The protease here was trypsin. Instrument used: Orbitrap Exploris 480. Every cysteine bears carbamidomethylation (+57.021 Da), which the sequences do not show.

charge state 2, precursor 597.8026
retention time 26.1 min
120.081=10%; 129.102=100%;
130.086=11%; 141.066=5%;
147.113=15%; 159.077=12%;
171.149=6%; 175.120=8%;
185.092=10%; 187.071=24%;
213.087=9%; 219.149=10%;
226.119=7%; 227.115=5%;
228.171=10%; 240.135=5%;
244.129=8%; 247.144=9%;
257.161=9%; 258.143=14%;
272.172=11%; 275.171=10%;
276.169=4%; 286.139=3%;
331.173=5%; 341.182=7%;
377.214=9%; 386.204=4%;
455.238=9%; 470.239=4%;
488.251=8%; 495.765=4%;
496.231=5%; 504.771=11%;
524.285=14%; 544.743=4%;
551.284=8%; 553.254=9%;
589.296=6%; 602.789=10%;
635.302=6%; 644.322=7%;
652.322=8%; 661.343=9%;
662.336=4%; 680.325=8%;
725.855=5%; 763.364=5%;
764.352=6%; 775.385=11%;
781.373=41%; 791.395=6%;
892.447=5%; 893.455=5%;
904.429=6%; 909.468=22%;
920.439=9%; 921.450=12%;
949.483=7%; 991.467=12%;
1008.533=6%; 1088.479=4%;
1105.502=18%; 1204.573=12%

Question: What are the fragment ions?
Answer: 147.113 y1, 275.171 y2, 551.284 y4, 680.325 y5, 781.373 y6, 909.468 y7, 455.238 y7++, 1008.533 y8, 504.771 y8++, 187.071 b2, 286.139 b3, 258.143 b5++, 644.322 b6, 791.395 b7, 920.439 b8, 129.102 y1-H2O, 130.086 y1-NH3, 257.161 y2-H2O, 386.204 y3-H2O, 763.364 y6-H2O, 764.352 y6-NH3, 892.447 y7-NH3, 495.765 y8-H2O++, 159.077 a2, 589.296 precursor-NH3++, 120.081 imm. F, 893.455 y7-NH3 13C

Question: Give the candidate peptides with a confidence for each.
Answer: GEVKTEFEQK [confident]

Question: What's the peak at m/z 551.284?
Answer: The signal at m/z 551.284 is annotated y4: the last 4 residues (FEQK), charge 1+.

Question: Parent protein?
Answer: B30.2/SPRY domain-containing protein (si:ch211-14a17.10, A0A8P4GA14), residues 734 to 743.